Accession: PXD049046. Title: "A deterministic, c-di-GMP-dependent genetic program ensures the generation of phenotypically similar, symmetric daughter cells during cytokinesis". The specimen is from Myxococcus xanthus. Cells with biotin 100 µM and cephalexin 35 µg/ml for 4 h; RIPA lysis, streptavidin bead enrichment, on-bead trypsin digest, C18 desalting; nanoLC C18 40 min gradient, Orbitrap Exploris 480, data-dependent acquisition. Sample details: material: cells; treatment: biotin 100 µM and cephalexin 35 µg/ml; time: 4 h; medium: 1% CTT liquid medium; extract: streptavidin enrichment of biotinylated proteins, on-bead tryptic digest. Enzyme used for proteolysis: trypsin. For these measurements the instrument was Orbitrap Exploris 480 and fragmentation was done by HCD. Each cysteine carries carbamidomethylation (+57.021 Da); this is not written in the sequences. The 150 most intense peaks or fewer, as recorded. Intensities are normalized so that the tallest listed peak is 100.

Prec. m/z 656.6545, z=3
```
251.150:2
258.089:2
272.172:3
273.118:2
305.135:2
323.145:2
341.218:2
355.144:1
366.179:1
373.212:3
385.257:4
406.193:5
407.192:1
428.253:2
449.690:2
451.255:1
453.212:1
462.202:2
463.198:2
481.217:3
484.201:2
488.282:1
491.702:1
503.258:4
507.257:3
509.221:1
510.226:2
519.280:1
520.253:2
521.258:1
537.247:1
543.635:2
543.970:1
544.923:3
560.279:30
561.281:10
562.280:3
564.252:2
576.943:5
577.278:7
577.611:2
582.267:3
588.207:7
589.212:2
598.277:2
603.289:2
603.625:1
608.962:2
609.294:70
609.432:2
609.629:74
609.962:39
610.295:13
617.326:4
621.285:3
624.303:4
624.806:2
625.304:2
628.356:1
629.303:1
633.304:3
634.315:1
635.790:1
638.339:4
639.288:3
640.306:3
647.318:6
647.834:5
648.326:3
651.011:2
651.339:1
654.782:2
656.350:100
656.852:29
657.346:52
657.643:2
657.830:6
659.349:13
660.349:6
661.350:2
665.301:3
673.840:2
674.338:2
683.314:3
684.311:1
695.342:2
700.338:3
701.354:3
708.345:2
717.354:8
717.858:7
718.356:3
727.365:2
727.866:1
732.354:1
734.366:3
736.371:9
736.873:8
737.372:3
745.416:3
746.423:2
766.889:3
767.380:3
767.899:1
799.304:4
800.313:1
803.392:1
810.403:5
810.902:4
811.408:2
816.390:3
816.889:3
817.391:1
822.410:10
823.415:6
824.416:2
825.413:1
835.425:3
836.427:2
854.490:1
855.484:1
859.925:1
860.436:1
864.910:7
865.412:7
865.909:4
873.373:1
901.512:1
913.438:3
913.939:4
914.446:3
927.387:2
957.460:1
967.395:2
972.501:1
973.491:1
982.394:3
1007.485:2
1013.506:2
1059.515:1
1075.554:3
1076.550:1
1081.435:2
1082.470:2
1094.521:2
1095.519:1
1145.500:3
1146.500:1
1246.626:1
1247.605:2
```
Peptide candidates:
1) AAPPCPQCGGAGVKEELAR (high, 90%)
Elemental formula: C81H134N26O27S2
Calculated monoisotopic mass: 1966.9353 Da
Error: +3.2 ppm
Matched intensity: 35%
Bond coverage: 9 of 18
Protein: Chaperone protein DnaJ (dnaJ, Q8KRC9)
Protein's organism: Myxococcus xanthus
Neutral mass: 1966.942 Da
Explained peaks: 373.21 is y6^2+ | 451.26 is y8^2+ | 488.28 is y4 | 576.94 is y16^3+ | 577.28 is y16^3+ isotope | 577.61 is y16^3+ 2nd isotope | 609.29 is y17^3+ | 609.63 is y17^3+ isotope | 609.96 is y17^3+ 2nd isotope | 610.30 is y17^3+ 3rd isotope | 617.33 is y5 | 727.37 is y14-H2O^2+ | 727.87 is y14-H2O^2+ isotope | 736.37 is y14^2+ | 736.87 is y14^2+ isotope | 737.37 is y14^2+ 2nd isotope | 745.42 is y6 | 746.42 is y6 isotope | 816.39 is y15^2+ | 816.89 is y15^2+ isotope | 817.39 is y15^2+ 2nd isotope | 864.91 is y16^2+ | 865.41 is y16^2+ isotope | 865.91 is y16^2+ 2nd isotope | 901.51 is y8 | 913.44 is y17^2+ | 913.94 is y17^2+ isotope | 914.45 is y17^2+ 2nd isotope | 1246.63 is y12